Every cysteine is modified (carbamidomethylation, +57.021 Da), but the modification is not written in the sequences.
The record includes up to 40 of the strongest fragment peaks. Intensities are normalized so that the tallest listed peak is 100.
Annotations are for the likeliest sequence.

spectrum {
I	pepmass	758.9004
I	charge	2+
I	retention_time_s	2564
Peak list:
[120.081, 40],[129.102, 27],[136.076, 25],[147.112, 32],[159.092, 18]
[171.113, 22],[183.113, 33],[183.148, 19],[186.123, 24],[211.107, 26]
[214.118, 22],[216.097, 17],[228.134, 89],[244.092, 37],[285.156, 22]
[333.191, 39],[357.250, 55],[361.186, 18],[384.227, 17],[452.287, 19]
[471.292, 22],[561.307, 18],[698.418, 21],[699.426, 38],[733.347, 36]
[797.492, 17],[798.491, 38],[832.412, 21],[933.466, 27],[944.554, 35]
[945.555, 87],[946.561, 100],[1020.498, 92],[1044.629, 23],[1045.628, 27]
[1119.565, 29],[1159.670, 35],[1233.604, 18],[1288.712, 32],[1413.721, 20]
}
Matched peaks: y1-H2O at 129.102, y1 at 147.112, Imm-W at 159.092, b2 at 171.113, GLN internal at 285.156, y2 at 333.191, y4 at 561.307, y6 at 733.347, y7 at 832.412, y8 at 933.466, y9 at 1020.498, y10 at 1119.565, y11 at 1233.604
Top hit: IGLNVSTVGDLDWK, 99%
Monoisotopic mass: 1515.7933 Da; Share of listed intensity explained: 30%; Bond coverage: 10 of 13; Measured neutral mass: 1515.786 Da; Stretches of unproven order: I1-G2, G9-D10, L11-D12

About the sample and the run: The protein sample was treated with trypsin for digestion. Instrument used: Q Exactive HF. Fragmentation used: HCD.